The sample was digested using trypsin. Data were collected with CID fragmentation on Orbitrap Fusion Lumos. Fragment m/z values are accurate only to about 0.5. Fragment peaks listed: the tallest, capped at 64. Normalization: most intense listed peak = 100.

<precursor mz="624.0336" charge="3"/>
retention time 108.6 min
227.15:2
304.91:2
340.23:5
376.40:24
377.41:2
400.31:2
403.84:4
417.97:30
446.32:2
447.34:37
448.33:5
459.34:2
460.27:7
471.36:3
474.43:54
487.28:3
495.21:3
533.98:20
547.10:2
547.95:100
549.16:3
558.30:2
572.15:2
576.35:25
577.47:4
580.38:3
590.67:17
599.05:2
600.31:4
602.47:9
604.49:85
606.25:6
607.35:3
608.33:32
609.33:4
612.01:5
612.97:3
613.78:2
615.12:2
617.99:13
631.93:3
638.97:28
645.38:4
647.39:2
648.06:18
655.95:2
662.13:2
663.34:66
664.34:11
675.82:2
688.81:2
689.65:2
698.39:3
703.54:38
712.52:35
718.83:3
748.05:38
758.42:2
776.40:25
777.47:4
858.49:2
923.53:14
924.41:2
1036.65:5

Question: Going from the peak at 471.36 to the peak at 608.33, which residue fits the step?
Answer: The step is 136.97; histidine (H) has residue mass 137.06 and matches it.

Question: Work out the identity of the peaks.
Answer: y1 = 376.40; y1 13C = 377.41; b2 = 400.31; b6(2+) = 417.97; y2 = 447.34; y2 13C = 448.33; b3 = 471.36; b7(2+) = 474.43; b8(2+) = 547.95; y3 = 576.35; y3 13C = 577.47; a4 = 580.38; b9(2+) = 604.49; b4 = 608.33; b4 13C = 609.33; precursor-H2O(3+) = 617.99; y9(2+) = 631.93; b10-H2O(2+) = 638.97; y4-H2O = 645.38; b10(2+) = 648.06; y4 = 663.34; y4 13C = 664.34; b11-H2O(2+) = 703.54; b11(2+) = 712.52; b12(2+) = 748.05; y5-H2O = 758.42; y5 = 776.40; y5 13C = 777.47; y6 = 923.53; y6 13C = 924.41; y7 = 1036.65

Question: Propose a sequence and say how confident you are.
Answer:
  [+229.1629]-AVAHPELFLSEAK[+229.1629]	0.99